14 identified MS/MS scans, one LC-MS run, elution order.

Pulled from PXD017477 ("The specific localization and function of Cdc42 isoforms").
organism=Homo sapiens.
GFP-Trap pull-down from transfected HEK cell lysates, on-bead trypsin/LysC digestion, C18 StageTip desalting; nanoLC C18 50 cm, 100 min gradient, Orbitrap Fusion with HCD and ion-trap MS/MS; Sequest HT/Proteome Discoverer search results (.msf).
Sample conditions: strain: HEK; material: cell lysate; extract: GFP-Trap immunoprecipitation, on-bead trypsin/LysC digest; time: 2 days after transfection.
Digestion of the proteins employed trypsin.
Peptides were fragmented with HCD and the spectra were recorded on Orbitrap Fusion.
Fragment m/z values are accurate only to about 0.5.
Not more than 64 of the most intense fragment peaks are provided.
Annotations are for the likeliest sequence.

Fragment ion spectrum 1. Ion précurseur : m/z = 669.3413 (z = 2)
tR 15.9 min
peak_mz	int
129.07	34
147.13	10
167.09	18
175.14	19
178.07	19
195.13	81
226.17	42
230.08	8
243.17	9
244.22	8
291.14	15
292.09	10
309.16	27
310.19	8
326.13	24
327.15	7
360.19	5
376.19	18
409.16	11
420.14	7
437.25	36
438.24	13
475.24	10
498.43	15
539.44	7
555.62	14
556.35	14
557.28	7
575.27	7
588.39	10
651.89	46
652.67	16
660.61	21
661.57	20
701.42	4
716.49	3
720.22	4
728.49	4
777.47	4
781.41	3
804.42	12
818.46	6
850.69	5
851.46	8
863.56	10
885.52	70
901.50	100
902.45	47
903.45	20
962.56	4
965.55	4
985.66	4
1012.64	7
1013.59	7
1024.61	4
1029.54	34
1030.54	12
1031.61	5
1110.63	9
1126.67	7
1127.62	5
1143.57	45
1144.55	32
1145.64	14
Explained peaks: 175.14 y1 +R; 376.19 y4 +GSG; 475.24 y5 +V; 588.39 y6 +L; 701.42 y7 +L; 804.42 y8 +C; 901.50 y9 +P; 1029.54 y10 +Q; 1143.57 y11 +N; 195.13 b2 +GH; 309.16 b3 +N; 437.25 b4 +Q; 863.56 b8; 962.56 b9 +V; 1012.64 y10-NH3; 1126.67 y11-NH3; 178.07 b2-NH3; 291.14 b3-H2O; 420.14 b4-NH3; 167.09 a2; 409.16 a4; 660.61 precursor-H2O++; 438.24 b4 iso1; 902.45 y9 iso1; 1030.54 y10 iso1; 1127.62 y11-NH3 iso1; 1144.55 y11 iso1
Best hit: GHNQPCLLVGSGR [strong]

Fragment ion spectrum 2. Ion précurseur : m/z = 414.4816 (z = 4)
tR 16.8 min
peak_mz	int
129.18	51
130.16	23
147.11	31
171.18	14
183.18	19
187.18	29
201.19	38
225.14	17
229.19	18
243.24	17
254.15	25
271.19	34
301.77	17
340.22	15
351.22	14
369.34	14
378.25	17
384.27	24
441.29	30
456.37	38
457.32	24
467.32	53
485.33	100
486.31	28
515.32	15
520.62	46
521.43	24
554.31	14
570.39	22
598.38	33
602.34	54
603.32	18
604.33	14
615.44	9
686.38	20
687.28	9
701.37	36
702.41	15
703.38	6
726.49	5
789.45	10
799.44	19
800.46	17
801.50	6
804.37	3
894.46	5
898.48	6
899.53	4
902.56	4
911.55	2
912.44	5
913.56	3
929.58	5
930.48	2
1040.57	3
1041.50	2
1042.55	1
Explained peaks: 147.11 y1 +K; 378.25 y3 +CK; 515.32 y4 +H; 602.34 y5 +S; 301.77 y5++; 701.37 y6 +V; 351.22 y6++; 929.58 y8 +EV; 271.19 b2 +NR; 384.27 b3 +I; 485.33 b4 +T; 598.38 b5 +L; 726.49 b6 +Q; 129.18 y1-H2O; 911.55 y8-H2O; 912.44 y8-NH3; 1040.57 y9-NH3; 254.15 b2-NH3; 467.32 b4-H2O; 570.39 a5; 243.24 b4++ or a2; 456.37 y8-H2O++ or y12-H2O+++; 486.31 b4 iso1; 603.32 y5 iso1; 702.41 y6 iso1; 913.56 y8-NH3 iso1; 930.48 y8 iso1; 1041.50 y9-NH3 iso1
Best hit: NRITLQEVVSHCKK [strong]

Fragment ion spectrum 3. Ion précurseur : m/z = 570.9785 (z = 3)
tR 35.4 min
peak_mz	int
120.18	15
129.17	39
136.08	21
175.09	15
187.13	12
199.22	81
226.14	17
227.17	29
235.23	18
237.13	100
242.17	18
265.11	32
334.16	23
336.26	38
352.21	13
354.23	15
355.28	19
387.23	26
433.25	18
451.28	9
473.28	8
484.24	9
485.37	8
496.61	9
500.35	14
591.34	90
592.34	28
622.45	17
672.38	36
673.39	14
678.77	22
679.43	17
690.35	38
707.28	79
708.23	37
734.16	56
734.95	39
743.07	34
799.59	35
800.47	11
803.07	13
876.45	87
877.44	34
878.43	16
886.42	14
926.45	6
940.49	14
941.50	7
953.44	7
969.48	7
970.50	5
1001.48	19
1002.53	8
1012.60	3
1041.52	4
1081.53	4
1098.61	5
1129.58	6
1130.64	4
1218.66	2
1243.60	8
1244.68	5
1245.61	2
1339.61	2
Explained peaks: 387.23 y3 +HCK; 500.35 y4 +L; 672.38 y6 +TA; 886.42 y8 +DV; 1001.48 y9 +D; 1129.58 y10 +K; 1243.60 y11 +N; 622.45 y11++; 678.77 y12++ +I; 743.07 y13++ +Q; 799.59 y14++ +L; 227.17 b2 +IL; 355.28 b3 +Q; 940.49 b8; 129.17 y1-H2O; 1339.61 y12-NH3; 451.28 b4-NH3; 199.22 a2; 673.39 y6 iso1; 941.50 b8 iso1; 1002.53 y9 iso1; 1130.64 y10 iso1; 1244.68 y11 iso1
Best hit: ILQINKDDVTALHCK [strong]

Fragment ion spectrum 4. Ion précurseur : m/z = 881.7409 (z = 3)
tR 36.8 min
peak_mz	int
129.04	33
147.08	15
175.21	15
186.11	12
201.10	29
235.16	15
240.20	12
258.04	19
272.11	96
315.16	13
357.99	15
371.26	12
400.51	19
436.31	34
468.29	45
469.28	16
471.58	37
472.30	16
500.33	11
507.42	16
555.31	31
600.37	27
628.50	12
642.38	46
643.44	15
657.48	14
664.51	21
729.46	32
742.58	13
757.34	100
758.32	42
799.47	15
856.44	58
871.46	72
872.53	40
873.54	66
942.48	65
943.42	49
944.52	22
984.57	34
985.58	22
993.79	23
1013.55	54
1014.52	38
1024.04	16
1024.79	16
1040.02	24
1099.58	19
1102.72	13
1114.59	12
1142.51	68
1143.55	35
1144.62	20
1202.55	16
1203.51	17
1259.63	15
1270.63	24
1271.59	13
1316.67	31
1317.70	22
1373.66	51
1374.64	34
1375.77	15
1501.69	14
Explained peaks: 175.21 y1 +R; 272.11 y2 +P; 371.26 y3 +V; 186.11 y3++; 468.29 y4 +P; 555.31 y5 +S; 642.38 y6 +S; 757.34 y7 +D; 856.44 y8 +V; 984.57 y9 +Q; 1099.58 y10 +D; 1202.55 y11 +C; 1259.63 y12 +G; 1316.67 y13 +G; 1373.66 y14 +G; 1501.69 y15 +Q; 600.37 b5; 729.46 b6 +E; 871.46 b8 +AA; 436.31 b8++; 942.48 b9 +A; 1013.55 b10 +A; 507.42 b10++; 1142.51 b11 +E; 1270.63 b12 +Q; 664.51 b13++ +G; 742.58 y15-H2O++; 1114.59 a11; 469.28 y4 iso1; 643.44 y6 iso1; 758.32 y7 iso1; 872.53 b8 iso1; 943.42 b9 iso1; 985.58 y9 iso1; 1014.52 b10 iso1; 1271.59 b12 iso1; 1317.70 y13 iso1; 1374.64 y14 iso1
Best hit: SRNLEEAAAAEQGGGCDQVDSSPVPR [strong]

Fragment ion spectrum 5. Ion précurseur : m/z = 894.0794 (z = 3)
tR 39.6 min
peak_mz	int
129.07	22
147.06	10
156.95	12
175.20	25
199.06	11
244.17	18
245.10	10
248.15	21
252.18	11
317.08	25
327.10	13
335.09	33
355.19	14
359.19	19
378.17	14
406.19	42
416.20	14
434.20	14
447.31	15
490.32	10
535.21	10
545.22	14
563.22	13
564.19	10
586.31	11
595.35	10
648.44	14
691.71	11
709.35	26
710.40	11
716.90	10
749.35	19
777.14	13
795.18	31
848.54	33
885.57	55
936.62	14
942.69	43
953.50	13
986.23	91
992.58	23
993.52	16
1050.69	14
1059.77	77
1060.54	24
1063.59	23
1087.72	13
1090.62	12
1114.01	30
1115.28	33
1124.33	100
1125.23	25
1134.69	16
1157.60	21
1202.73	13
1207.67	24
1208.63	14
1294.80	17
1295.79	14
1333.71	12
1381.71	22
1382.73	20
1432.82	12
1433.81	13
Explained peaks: 147.06 y1 +K; 248.15 y2 +T; 490.32 y4 +LE; 648.44 y6 +GT; 749.35 y7 +T; 1134.69 y11; 595.35 y18+++; 942.69 y19++ +T; 986.23 y20++ +S; 1059.77 y21++ +F; 1124.33 y22++ +E; 335.09 b4; 434.20 b5 +V; 563.22 b6 +E; 129.07 y1-H2O; 359.19 y3-H2O; 1333.71 y13-NH3; 1050.69 y21-H2O++; 317.08 b4-H2O; 416.20 b5-H2O; 545.22 b6-H2O; 535.21 a6; 848.54 y8 or y17++
Best hit: SCSGVEFSTSGSSNTDTGKVTGTLETK [strong]

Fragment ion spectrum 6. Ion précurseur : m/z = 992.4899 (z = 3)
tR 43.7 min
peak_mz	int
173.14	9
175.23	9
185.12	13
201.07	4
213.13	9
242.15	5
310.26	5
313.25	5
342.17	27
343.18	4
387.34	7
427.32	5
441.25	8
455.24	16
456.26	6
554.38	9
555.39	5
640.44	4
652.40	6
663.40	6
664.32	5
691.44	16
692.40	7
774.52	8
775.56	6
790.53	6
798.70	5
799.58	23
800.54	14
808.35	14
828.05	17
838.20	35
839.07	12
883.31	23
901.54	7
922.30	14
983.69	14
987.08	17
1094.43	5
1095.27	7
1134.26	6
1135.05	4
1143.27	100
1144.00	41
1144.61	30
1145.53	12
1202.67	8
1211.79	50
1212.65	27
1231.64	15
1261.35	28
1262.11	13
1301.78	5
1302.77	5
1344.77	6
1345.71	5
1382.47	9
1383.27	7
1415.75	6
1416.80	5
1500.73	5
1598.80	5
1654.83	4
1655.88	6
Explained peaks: 175.23 y1 +R; 387.34 y3 +IV; 310.26 y5++ +CE; 922.30 y16++; 987.08 y17++ +E; 1094.43 y19++ +SQ; 1143.27 y20++ +P; 1211.79 y21++ +H; 808.35 y21+++; 1261.35 y22++ +V; 1382.47 y24++ +EI; 213.13 b2 +LV; 342.17 b3 +E; 455.24 b4 +I; 554.38 b5 +V; 691.44 b6 +H; 185.12 a2; 427.32 a4; 663.40 a6; 456.26 b4 iso1; 692.40 b6 iso1
Best hit: LVEIVHPSQEEDRHSNASQSLCEIVR [strong]

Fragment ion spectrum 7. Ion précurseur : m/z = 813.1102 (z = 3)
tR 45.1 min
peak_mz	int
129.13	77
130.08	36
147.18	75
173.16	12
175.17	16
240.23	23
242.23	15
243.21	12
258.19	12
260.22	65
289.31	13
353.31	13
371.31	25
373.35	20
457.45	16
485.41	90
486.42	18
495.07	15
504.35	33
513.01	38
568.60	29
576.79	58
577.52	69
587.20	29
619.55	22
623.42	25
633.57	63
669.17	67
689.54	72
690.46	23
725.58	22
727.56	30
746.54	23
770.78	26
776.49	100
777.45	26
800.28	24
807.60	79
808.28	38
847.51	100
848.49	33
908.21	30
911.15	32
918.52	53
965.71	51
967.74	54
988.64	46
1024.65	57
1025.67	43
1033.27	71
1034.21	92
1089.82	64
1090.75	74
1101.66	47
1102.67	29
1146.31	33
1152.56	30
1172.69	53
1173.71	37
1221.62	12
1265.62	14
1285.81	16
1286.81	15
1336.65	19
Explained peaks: 147.18 y1 +K; 260.22 y2 +L; 373.35 y3 +I; 504.35 y4 +M; 746.54 y6 +EI; 988.64 y8 +NK; 495.07 y8++; 1101.66 y9 +L; 1172.69 y10 +A; 587.20 y10++; 1285.81 y11 +L; 800.28 y14++ +GQQ; 908.21 y16++ +SE; 965.71 y17++ +D; 1034.21 y18++ +H; 1090.75 y19++ +L; 727.56 y19+++; 770.78 y20+++ +E; 258.19 b2 +KE; 371.31 b3 +L; 623.42 b5 +HD; 513.01 b9++; 1152.56 b10 +Q; 1265.62 b11 +L; 633.57 b11++; 1336.65 b12 +A; 669.17 b12++; 725.58 b13++ +L; 911.15 b16++ +NKE; 967.74 b17++ +I; 1033.27 b18++ +M; 1089.82 b19++ +I; 1146.31 b20++ +L; 129.13 y1-H2O; 242.23 y2-H2O; 240.23 b2-H2O; 353.31 b3-H2O; 576.79 b10++ or y15+++; 1102.67 y9 iso1; 1173.71 y10 iso1; 1286.81 y11 iso1
Best hit: KELHDSEGQQLALNKEIMILK [very strong]

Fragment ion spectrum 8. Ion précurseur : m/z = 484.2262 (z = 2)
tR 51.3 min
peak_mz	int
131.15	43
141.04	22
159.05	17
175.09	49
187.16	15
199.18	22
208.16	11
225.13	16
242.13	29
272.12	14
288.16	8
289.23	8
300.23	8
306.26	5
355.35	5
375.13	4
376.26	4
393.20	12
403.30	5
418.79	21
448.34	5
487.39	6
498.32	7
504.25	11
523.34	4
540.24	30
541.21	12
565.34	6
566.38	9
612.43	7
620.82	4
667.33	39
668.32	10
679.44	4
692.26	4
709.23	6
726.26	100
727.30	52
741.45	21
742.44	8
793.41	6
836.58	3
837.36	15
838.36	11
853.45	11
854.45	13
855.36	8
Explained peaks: 175.09 y1 +R; 393.20 y3 +CD; 540.24 y4 +F; 726.26 y5 +W; 854.45 y6 +Q; 242.13 b2 +LQ; 793.41 b6; 272.12 y2-H2O; 375.13 y3-H2O; 376.26 y3-NH3; 523.34 y4-NH3; 709.23 y5-NH3; 837.36 y6-NH3; 418.79 y6-H2O++; 225.13 b2-NH3; 159.05 imm(W); 541.21 y4 iso1; 727.30 y5 iso1; 855.36 y6 iso1
Best hit: LQWFCDR [strong]

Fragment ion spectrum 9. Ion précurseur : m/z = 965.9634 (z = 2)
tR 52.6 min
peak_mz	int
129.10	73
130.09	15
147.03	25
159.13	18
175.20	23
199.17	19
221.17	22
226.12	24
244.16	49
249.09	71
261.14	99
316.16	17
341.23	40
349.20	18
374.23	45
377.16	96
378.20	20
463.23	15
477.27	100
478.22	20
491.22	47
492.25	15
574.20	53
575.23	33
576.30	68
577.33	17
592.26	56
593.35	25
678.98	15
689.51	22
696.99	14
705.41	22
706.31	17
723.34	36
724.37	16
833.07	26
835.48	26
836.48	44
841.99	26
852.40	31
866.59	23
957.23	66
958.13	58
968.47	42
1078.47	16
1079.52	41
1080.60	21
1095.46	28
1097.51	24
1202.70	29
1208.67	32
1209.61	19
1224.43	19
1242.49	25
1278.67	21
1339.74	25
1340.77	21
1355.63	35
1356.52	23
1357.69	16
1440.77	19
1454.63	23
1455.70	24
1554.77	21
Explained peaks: 147.03 y1 +K; 261.14 y2 +N; 374.23 y3 +L; 477.27 y4 +C; 576.30 y5 +V; 689.51 y6 +I; 836.48 y7 +F; 1079.52 y9 +DK; 1208.67 y10 +E; 1339.74 y11 +M; 1440.77 y12 +T; 1554.77 y13 +N; 841.99 y14++ +Q; 249.09 b2 +[-17.0265]-QH; 377.16 b3 +Q; 491.22 b4 +N; 592.26 b5 +T; 723.34 b6 +M; 852.40 b7 +E; 1095.46 b9 +DK; 1242.49 b10 +F; 1355.63 b11 +I; 1454.63 b12 +V; 129.10 y1-H2O; 244.16 y2-NH3; 833.07 y14-H2O++; 574.20 b5-H2O; 705.41 b6-H2O; 1078.47 b9-NH3; 1224.43 b10-H2O; 221.17 a2; 349.20 a3; 463.23 a4; 957.23 precursor-H2O++; 378.20 b3 iso1; 478.22 y4 iso1; 492.25 b4 iso1; 577.33 y5 iso1; 593.35 b5 iso1; 724.37 b6 iso1; 1080.60 y9 iso1; 1209.61 y10 iso1; 1340.77 y11 iso1; 1356.52 b11 iso1; 1455.70 b12 iso1
Best hit: [-17.0265]-QHQNTMEDKFIVCLNK [strong]

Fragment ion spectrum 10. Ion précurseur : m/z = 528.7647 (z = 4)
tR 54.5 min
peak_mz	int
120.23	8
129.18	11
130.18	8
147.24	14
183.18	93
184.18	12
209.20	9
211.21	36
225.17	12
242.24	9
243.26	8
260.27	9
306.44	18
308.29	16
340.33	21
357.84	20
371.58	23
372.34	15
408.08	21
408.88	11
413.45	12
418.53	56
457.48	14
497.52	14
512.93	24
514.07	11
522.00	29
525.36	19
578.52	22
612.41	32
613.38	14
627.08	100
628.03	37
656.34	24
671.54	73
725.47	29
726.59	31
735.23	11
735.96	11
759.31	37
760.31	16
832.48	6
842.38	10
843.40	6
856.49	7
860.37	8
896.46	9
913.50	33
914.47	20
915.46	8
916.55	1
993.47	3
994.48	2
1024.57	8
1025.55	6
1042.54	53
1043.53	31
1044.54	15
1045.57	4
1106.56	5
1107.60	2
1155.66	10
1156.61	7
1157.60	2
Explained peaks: 147.24 y1 +K; 260.27 y2 +L; 525.36 y4 +HQ; 612.41 y5 +S; 725.47 y6 +L; 856.49 y7 +M; 913.50 y8 +G; 457.48 y8++; 1042.54 y9 +E; 522.00 y9++; 1155.66 y10 +I; 578.52 y10++; 627.08 y11++ +P; 418.53 y11+++; 308.29 b3 +VAH; 656.34 b6 +SFN; 759.31 b7 +C; 860.37 b8 +T; 129.18 y1-H2O; 242.24 y2-H2O; 896.46 y8-NH3; 1024.57 y9-H2O; 512.93 y9-H2O++; 842.38 b8-H2O; 832.48 a8; 120.23 imm(F); 613.38 y5 iso1; 760.31 b7 iso1; 914.47 y8 iso1; 1043.53 y9 iso1; 1156.61 y10 iso1
Best hit: VAHSFNCTPIEGMLSHQLK [strong]

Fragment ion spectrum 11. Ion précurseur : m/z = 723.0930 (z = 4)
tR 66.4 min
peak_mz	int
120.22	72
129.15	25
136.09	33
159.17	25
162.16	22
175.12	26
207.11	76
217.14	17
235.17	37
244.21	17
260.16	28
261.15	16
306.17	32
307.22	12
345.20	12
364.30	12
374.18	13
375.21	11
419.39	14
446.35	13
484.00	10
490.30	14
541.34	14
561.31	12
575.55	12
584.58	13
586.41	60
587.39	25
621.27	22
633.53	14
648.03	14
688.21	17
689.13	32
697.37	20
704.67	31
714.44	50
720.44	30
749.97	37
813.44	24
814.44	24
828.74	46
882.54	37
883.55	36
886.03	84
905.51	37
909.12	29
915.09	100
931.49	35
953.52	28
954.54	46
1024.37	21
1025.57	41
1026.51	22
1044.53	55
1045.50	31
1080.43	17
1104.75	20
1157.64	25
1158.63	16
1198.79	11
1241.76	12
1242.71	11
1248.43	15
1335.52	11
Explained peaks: 260.16 y2 +IK; 446.35 y4 +GE; 697.37 y6 +NH; 931.49 y8 +FS; 1044.53 y9 +L; 1157.64 y10 +I; 704.67 y12++ +LH; 714.44 y18+++; 828.74 y21+++ +LDD; 886.03 y23+++ +GD; 235.17 b2 +FS; 490.30 b9++; 129.15 y1-H2O; 217.14 b2-H2O; 207.11 a2; 915.09 y24+++ or b24+++; 120.22 imm(F); 1045.50 y9 iso1; 1158.63 y10 iso1
Best hit: FSGDLDDQTCREDLHILFSNHGEIK [strong]

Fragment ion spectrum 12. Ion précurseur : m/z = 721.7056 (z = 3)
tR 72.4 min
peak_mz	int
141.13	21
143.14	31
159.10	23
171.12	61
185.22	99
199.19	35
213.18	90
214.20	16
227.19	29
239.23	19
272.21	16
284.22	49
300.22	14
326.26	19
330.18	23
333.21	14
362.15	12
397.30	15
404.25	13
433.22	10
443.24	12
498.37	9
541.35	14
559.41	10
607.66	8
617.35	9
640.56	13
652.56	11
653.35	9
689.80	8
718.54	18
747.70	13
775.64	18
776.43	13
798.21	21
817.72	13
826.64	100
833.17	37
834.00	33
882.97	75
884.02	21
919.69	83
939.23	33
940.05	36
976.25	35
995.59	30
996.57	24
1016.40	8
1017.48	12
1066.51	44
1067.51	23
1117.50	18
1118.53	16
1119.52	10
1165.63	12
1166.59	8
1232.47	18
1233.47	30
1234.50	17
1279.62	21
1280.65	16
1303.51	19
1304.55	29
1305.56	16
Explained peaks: 995.59 y8; 498.37 y8++; 1066.51 y9 +A; 1165.63 y10 +V; 1279.62 y11 +N; 640.56 y11++; 689.80 y12++ +V; 747.70 y13++ +D; 798.21 y14++ +T; 826.64 y15++ +G; 919.69 y16++ +W; 976.25 y17++ +I; 213.18 b2 +LV; 326.26 b3 +I; 433.22 y3-NH3; 185.22 a2; 159.10 imm(W); 996.57 y8 iso1; 1067.51 y9 iso1; 1166.59 y10 iso1; 1280.65 y11 iso1
Best hit: LVIWGTDVNVAACKENFQR [strong]

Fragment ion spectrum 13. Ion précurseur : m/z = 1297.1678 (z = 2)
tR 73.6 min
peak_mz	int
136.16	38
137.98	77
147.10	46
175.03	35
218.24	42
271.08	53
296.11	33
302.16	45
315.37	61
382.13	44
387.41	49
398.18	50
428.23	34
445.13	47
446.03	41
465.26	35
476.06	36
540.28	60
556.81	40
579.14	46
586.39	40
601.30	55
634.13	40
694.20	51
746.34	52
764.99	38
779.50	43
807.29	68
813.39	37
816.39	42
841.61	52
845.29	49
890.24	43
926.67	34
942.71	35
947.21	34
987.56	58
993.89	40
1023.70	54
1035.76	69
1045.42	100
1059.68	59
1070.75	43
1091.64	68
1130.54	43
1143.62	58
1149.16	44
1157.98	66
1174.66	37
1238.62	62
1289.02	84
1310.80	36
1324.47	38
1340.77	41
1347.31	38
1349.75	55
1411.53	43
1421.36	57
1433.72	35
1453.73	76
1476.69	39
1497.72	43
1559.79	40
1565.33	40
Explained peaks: 147.10 y1 +K; 445.13 y4 +QVA; 601.30 y6 +GV; 845.29 y8 +DE; 1045.42 y10 +TV; 428.23 b3 +WIQ; 694.20 b5 +EH; 807.29 b6 +L
Best hit: WIQEHLTDANLNLTVDEGVQVAK [very strong]

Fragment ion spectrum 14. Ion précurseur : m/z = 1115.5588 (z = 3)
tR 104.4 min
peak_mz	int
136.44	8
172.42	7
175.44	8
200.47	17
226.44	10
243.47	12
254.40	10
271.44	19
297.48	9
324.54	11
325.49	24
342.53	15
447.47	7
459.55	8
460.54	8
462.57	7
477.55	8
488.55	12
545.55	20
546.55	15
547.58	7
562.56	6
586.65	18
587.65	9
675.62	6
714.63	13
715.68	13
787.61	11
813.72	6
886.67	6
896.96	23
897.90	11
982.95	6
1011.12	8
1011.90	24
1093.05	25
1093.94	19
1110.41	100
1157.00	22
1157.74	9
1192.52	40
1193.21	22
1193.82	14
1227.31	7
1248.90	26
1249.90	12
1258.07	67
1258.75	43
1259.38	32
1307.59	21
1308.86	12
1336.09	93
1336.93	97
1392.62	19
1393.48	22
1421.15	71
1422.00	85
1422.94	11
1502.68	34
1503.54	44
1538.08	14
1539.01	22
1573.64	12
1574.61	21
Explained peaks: 896.96 y15++; 982.95 y17++ +GD; 1011.12 y18++ +G; 1157.00 y20++ +QY; 1192.52 y21++ +A; 1258.07 y22++ +M; 1336.09 y24++ +GV; 1392.62 y25++ +L; 1421.15 y26++ +G; 1502.68 y27++ +Y; 1538.08 y28++ +A; 1573.64 y29++ +A; 562.56 b6; 675.62 b7 +L; 1307.59 b13-NH3 or y23++
Best hit: QAAAYGLGVMAQYGGDNYRPFCTEALPLLVR [strong]